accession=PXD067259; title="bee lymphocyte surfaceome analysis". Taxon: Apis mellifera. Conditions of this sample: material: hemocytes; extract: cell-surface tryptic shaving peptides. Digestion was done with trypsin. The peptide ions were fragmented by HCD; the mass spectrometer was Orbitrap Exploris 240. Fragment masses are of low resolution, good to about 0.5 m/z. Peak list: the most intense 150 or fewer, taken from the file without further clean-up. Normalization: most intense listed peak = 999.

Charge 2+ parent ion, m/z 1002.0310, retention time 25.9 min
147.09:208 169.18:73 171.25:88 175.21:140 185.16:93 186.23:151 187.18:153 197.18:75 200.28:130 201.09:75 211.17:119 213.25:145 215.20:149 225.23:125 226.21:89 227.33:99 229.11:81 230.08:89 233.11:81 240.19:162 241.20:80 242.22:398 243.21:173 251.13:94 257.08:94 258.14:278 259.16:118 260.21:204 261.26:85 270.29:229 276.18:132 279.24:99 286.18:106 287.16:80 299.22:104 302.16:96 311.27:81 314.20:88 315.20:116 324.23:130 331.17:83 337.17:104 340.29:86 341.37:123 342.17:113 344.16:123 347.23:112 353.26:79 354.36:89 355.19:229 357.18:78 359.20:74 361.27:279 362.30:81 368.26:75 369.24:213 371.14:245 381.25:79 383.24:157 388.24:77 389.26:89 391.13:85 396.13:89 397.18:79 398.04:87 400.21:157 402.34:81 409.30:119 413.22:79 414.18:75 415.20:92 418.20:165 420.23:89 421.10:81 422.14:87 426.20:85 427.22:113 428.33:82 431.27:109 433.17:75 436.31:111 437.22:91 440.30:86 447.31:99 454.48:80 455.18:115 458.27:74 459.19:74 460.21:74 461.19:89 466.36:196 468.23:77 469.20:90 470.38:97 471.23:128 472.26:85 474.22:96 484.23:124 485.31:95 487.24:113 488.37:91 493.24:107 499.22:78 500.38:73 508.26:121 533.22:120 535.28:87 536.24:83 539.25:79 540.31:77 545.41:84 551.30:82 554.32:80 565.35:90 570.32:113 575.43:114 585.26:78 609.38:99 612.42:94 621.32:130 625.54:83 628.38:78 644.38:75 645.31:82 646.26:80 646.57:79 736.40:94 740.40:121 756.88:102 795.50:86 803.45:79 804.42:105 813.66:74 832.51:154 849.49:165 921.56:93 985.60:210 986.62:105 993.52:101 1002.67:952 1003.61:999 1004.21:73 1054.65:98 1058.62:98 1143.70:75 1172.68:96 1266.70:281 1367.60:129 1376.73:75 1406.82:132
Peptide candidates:
  LQEQVHADHLQETITLK, very high, 99%
Modified residues: none; Chemical formula: C87H143N25O29; Calculated mass: 2002.0484 Da; Share of listed intensity explained: 12%; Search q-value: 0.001; Protein match: MICOS complex subunit MIC60 (408548, A0A7M7LQI1); Protein positions: 476-492; Taxon: Apis mellifera; Stretches of unproven order: L1-Q2, V5-D8, H9-L10, Q11-E12
Peak labels:
147.09: y1+
242.22: b2+
260.21: y2+
353.26: b3-H2O+
361.27: y3+
362.30: y3+ isotope
371.14: b3+
471.23: a4+
474.22: y4+
499.22: b4+
570.32: a5+
575.43: y5+
832.51: y7+
921.56: b8+